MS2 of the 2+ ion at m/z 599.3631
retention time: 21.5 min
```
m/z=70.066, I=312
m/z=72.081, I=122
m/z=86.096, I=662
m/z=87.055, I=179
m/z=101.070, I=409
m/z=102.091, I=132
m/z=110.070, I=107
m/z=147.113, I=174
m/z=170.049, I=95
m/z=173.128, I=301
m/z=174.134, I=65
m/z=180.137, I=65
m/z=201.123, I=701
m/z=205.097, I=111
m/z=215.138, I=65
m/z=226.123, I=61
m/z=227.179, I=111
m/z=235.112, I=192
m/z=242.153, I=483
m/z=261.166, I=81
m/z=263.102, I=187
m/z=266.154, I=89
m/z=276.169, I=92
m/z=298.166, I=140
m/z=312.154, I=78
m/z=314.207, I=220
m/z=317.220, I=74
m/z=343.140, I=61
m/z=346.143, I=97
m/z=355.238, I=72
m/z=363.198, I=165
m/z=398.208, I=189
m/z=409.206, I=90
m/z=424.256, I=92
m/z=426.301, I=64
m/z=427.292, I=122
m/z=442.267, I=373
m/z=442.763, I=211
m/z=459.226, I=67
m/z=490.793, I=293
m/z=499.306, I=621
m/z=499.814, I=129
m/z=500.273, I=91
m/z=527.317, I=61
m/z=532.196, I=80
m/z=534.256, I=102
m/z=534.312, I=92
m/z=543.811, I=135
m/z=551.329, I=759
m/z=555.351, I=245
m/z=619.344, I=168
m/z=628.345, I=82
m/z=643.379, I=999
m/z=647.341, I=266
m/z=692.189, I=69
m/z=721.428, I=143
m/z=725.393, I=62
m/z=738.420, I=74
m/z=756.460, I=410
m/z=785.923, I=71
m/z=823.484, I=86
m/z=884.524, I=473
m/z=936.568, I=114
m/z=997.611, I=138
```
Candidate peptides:
- SLLQLPQTAVK (prob. 0.99)
Chemical formula: C54H96N14O16
Calculated monoisotopic mass: 1196.7129 Da
Mass error: -1.0 ppm
Cleavages seen: 6 of 10
Protein match: Sperm acrosome developmental regulator (TSC22D4, A0A3Q2GUM4)
Location: 96-106
Organism: Equus caballus
Neutral mass: 1196.712 Da
Residues the ladder does not order: S1-L2, P6-T8, A9-V10
Assigned peaks: Imm-P at 70.066; Imm-V at 72.081; Imm-L/I at 86.096; Imm-Q at 101.070; y1 at 147.113; a2 at 173.128; a2+i at 174.134; b2 at 201.123; b3 at 314.207; y3 at 317.220; internal LLQ at 355.238; b4-H2O at 424.256; b4 at 442.267; y8²⁺ at 442.763; y9-NH3²⁺ at 490.793; y9²⁺ at 499.306; b5 at 555.351; y6 at 643.379; y7 at 756.460; y8 at 884.524; y9 at 997.611

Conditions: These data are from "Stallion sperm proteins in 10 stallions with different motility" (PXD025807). Taxon: Equus caballus. Sample details: material: spermatozoa; method: reversed-phase UHPLC, positive ESI, Q-TOF, auto MS/MS, label-free. Cleaved with trypsin. Spectra were acquired by CID fragmentation.